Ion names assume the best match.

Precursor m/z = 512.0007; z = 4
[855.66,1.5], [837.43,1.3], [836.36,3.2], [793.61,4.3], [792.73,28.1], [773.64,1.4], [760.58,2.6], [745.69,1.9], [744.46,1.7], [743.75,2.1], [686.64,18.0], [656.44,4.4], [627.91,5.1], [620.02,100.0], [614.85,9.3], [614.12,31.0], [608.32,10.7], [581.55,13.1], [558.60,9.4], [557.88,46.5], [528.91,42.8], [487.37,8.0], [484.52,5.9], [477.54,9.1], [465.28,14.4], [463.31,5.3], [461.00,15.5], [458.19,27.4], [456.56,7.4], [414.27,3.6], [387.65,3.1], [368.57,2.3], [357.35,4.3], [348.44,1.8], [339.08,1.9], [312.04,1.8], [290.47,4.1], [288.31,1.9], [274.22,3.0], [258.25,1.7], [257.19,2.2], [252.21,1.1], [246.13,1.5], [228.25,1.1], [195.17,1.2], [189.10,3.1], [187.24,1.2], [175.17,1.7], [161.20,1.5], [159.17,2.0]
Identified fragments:
461.00 y4
484.52 y8++
581.55 y10++ +GH
686.64 y12++ +PI
458.19 y12+++
743.75 y13++ +D
557.88 y15+++ +SP
620.02 y16+++ +W
189.10 b2 +ST
528.91 y14+++ or b14+++
792.73 y14++ or b14++
ID: STWSPDPIGHNPTH[+57.0215]LSNK
Match probability: 45%
Alternatives: STWSPDPIGH[+57.0215]NPTHLSNK (confidence 20%)
Localization is not certain.

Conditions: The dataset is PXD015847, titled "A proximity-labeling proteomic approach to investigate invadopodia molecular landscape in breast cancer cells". The sample comes from Homo sapiens. BioID proximity biotinylation was used to map the in-cell neighbours of the invadopodia protein Tks5 in MDA-MB-231 breast cancer cells seeded on gelatin. Biotinylated proteins captured from cells expressing full-length Tks5-BirA*, PX-domain-deleted Tks5-BirA* (short form, not localized to invadopodia) or BirA* alone were compared by label-free quantification, with biological duplicates each injected three times. Sample details: strain: MDA-MB-231; material: cells; extract: avidin pulldown of biotinylated proteins. Digestion protease: trypsin. Recorded on LTQ Orbitrap Velos. Low-resolution MS/MS; allow 0.5 m/z on fragment masses.